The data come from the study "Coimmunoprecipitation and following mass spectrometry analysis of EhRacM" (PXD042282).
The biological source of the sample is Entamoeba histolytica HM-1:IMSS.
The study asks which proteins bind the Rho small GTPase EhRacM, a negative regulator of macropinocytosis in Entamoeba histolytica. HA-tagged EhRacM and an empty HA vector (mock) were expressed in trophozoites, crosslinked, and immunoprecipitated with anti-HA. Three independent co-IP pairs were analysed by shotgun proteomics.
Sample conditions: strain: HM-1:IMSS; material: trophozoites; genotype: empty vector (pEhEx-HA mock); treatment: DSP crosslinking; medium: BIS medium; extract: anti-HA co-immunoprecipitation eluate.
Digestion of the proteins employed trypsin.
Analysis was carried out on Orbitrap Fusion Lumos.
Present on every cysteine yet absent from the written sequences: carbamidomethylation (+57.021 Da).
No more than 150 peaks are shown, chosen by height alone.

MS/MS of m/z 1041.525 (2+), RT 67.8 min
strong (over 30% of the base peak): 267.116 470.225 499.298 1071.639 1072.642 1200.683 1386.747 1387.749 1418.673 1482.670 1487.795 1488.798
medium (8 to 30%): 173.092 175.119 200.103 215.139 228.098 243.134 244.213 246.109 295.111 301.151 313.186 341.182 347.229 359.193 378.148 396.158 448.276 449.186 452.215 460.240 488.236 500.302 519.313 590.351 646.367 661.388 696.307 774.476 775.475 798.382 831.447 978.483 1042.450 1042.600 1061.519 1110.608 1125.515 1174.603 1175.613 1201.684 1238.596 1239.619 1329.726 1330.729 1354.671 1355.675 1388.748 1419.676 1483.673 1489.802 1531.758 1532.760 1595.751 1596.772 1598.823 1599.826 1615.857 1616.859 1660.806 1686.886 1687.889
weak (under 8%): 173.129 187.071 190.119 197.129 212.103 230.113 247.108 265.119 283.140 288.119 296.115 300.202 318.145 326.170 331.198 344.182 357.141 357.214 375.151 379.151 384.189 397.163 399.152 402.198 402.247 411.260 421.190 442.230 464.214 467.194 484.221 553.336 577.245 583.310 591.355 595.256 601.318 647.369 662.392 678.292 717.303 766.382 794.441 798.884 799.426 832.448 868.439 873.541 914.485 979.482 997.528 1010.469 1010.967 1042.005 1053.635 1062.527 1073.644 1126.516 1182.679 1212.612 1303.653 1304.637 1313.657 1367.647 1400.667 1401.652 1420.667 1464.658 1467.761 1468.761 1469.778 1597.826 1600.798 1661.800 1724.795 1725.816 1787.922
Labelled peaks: 347.229 (y3+ +SIK) | 448.276 (y4+ +T) | 519.313 (y5+ +A) | 590.351 (y6+ +A) | 661.388 (y7+ +A) | 774.476 (y8+ +L) | 873.541 (y9+ +V) | 1071.639 (y11+ +PT) | 1200.683 (y12+ +E) | 1329.726 (y13+ +E) | 1386.747 (y14+ +G) | 1487.795 (y15+ +T) | 1615.857 (y16+ +Q) | 1686.886 (y17+ +A) | 295.111 (b2+ +MY) | 396.158 (b3+ +T) | 467.194 (b4+ +A) | 595.256 (b5+ +Q) | 696.307 (b6+ +T) | 1053.635 (y11-H2O+) | 1182.679 (y12-H2O+) | 1469.778 (y15-H2O+) | 1598.823 (y16-NH3+) | 799.426 (y16-H2O++) | 378.148 (b3-H2O+) | 449.186 (b4-H2O+) | 577.245 (b5-H2O+) | 678.292 (b6-H2O+) | 267.116 (a2+) | 173.092 (TA internal) | 187.071 (GE internal) | 200.103 (AQ internal) | 212.103 (QT-H2O internal) | 230.113 (QT internal) | 247.108 (YT-H2O internal) | 265.119 (YT internal) | 283.140 (TAQ-H2O internal) | 288.119 (TGE internal) | 301.151 (TAQ internal) | 402.198 (TAQT internal) | 411.260 (PTVL internal) | 464.214 (YTAQ internal) | 553.336 (PTVLAA internal) | 296.115 (b2+ isotope) | 379.151 (b3-H2O+ isotope) | 397.163 (b3+ isotope) | 591.355 (y6+ isotope) | 662.392 (y7+ isotope) | 775.475 (y8+ isotope) | 1072.642 (y11+ isotope) | 1073.644 (y11+ 2nd isotope) | 1201.684 (y12+ isotope) | 1330.729 (y13+ isotope) | 1387.749 (y14+ isotope) | 1388.748 (y14+ 2nd isotope) | 1488.798 (y15+ isotope) | 1489.802 (y15+ 2nd isotope) | 1599.826 (y16-NH3+ isotope) | 1616.859 (y16+ isotope) | 1687.889 (y17+ isotope)
Sequences that fit:
1. MYTAQTGEEPTVLAAATSIK (prob. 0.99)
Modifications: none
Calculated mass: 2081.0351 Da
Bond coverage: 15 of 19
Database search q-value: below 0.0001
Protein match: proteasome endopeptidase complex (EHI_024470, C4M0I9)
Precursor neutral mass: 2081.035 Da